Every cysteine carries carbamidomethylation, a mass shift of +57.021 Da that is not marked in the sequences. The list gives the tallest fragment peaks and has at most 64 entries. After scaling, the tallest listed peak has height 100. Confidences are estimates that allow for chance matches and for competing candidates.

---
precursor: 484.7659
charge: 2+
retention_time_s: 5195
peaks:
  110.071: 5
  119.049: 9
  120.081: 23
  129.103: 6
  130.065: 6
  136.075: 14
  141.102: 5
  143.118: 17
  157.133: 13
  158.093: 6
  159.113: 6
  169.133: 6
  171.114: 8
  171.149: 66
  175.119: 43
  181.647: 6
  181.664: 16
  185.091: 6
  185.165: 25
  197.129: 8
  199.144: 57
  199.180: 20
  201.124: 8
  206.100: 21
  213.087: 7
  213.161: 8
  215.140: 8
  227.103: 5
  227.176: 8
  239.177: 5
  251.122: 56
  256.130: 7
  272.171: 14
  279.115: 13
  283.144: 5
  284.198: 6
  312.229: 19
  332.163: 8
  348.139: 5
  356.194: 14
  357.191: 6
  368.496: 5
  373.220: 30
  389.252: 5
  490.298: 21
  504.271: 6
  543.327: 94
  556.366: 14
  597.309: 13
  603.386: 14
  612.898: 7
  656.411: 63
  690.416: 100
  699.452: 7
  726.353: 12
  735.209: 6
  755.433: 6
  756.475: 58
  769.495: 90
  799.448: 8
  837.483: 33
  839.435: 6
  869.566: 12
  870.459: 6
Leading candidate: MFSITTLR (99%)
Modified residues: none
Calculated mass: 967.5161 Da
Precursor mass error: +1.2 ppm
Cleavages seen: 6 of 7
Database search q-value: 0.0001
Observed mass: 967.517 Da
Residues the ladder does not order: T6-L7
Peaks accounted for: {"immonium F": 120.081, "y1-NH3": 158.093, "y1": 175.119, "a2": 251.122, "b2": 279.115, "b3-H2O": 348.139, "y3": 389.252, "y4": 490.298, "y5": 603.386, "y6": 690.416, "y7": 837.483}

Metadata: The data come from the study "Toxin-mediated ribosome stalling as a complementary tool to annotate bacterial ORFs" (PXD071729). Species of origin: Mycobacterium tuberculosis H37Rv. The digest was prepared with trypsin. The mass spectrometer used for acquisition was Orbitrap Eclipse.